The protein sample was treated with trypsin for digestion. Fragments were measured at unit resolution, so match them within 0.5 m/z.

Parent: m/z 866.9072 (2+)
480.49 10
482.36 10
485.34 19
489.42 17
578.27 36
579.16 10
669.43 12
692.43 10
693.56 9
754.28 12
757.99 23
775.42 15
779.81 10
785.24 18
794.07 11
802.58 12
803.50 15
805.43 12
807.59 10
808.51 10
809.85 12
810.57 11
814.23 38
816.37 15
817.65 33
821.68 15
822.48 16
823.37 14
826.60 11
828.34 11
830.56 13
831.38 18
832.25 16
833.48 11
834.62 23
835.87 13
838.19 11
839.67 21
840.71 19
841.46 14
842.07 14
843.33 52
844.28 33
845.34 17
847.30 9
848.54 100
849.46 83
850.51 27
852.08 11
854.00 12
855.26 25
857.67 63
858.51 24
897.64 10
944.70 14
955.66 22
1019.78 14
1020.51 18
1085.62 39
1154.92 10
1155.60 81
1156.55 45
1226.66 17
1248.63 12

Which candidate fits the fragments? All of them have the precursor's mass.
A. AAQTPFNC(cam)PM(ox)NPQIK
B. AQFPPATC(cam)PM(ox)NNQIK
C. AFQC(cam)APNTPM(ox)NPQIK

Option C. Count of matched b and y ions: 4 for A, 3 for B and 10 for C.

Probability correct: 99%
Fragment matches:
1155.60 → y10
857.67 → parent-H2O 2+
843.33 → y7
1156.55 → y10 iso1
578.27 → b5
844.28 → y7 iso1
757.99 → y13 2+
485.34 → y4
831.38 → y14 2+
1226.66 → y11
1248.63 → b11
579.16 → b5 iso1